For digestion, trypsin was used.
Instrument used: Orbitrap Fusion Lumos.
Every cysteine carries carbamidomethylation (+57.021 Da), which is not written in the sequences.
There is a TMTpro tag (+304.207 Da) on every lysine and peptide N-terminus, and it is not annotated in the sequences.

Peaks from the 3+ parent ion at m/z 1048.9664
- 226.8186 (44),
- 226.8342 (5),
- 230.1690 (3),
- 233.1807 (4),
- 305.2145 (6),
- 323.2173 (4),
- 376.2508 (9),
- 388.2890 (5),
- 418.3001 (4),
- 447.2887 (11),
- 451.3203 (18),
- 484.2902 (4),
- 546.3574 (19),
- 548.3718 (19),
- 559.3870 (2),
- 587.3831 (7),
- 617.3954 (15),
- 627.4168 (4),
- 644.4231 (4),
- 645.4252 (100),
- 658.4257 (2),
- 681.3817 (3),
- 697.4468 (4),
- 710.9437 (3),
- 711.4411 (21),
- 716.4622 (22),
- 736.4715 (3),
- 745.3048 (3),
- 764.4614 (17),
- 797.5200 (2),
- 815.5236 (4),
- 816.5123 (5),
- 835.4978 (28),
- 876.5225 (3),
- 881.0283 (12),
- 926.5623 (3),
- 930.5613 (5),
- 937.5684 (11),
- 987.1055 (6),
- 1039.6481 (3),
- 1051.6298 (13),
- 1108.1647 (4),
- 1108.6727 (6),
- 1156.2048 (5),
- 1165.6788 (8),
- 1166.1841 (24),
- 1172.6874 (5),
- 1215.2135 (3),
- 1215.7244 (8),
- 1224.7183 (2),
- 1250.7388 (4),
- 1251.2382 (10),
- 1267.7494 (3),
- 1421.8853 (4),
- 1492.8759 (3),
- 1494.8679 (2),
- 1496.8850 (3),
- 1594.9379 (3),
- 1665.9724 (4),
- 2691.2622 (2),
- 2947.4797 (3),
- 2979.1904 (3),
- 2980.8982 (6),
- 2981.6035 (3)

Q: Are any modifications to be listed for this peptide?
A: The answer is no.

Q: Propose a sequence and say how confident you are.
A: {"AAVAFAPGKPLEIVEIDVAPPK": "near certain, 99%"}

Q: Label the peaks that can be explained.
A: cleaved tag at 305.2145 | y3++ at 323.2173 | b1 at 376.2508 | b2 at 447.2887 | y1 at 451.3203 | b3 at 546.3574 | y2 at 548.3718 | internal PGK at 587.3831 | b4 at 617.3954 | y3-H2O at 627.4168 | y3 at 645.4252 | internal PLEIVE at 681.3817 | b9++ at 711.4411 | y4 at 716.4622 | a5 at 736.4715 | b5 at 764.4614 | internal PGKPL at 797.5200 | y5 at 815.5236 | b11++ at 816.5123 | b6 at 835.4978 | b12++ at 881.0283 | internal PGKPLE at 926.5623 | y6 at 930.5613 | b13++ at 937.5684 | b14++ at 987.1055 | b15++ at 1051.6298 | b16++ at 1108.1647 | b16++ isotope at 1108.6727 | b17++ at 1165.6788 | y8 at 1172.6874 | b18++ at 1215.2135 | b18++ isotope at 1215.7244 | b19++ at 1250.7388 | b19++ isotope at 1251.2382 | b9 at 1421.8853

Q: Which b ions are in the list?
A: b1, b2, b3, b4, b5, b6, b9, b11, b12, b13, b14, b15, b16, b17, b18 and b19.